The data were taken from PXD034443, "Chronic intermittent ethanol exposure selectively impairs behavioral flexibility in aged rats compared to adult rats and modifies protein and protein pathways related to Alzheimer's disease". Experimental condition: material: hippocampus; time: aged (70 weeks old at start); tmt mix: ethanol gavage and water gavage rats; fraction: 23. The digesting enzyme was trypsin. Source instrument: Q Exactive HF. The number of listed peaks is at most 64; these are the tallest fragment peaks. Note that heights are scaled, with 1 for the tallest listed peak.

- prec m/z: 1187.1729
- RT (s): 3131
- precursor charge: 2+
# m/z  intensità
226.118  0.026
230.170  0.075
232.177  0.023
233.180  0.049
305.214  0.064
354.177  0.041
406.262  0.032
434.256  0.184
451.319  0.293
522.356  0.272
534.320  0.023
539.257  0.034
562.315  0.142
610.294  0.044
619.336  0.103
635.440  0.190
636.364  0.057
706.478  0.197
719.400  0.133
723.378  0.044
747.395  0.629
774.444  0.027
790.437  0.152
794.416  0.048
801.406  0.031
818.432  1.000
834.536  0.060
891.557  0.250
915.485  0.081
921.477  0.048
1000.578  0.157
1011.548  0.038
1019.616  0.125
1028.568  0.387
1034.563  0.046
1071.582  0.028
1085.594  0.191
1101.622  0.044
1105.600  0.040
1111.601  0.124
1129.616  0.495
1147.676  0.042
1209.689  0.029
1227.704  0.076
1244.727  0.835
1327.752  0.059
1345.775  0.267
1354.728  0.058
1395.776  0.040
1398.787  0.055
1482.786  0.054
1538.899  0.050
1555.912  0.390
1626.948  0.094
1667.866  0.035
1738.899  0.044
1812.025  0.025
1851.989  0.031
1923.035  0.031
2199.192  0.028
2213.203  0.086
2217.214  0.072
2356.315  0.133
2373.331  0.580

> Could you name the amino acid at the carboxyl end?
Residue: lysine (K).

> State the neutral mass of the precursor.
The value is 2372.331 Da, the product of (m/z − 1.00728) and 2.

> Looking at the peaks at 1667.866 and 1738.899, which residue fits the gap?
A residue mass of 71.037, that of alanine (A), matches the observed gap of 71.033.

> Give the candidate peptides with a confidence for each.
[+304.2071]-EQGQAPITPQQGQALAK[+304.2071] [0.99]

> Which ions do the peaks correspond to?
226.118 (int. PQ); 305.214 (cleaved tag); 354.177 (int. PQQ); 406.262 (a1); 434.256 (b1); 451.319 (y1); 522.356 (y2); 534.320 (a2); 539.257 (int. PQQGQ); 562.315 (b2); 610.294 (int. PQQGQA); 619.336 (b3); 635.440 (y3); 706.478 (y4); 719.400 (a4); 747.395 (b4); 790.437 (a5); 801.406 (b5-NH3); 818.432 (b5); 834.536 (y5); 891.557 (y6); 915.485 (b6); 1000.578 (a7); 1011.548 (b7-NH3); 1019.616 (y7); 1028.568 (b7); 1101.622 (a8); 1111.601 (b8-H2O); 1129.616 (b8); 1147.676 (y8); 1227.704 (y9-NH3); 1244.727 (y9); 1327.752 (y10-H2O); 1345.775 (y10); 1354.728 (b10); 1482.786 (b11); 1555.912 (y12); 1626.948 (y13); 1667.866 (b13); 1738.899 (b14); 1812.025 (y15); 1851.989 (b15); 1923.035 (b16); 2373.331 (prec)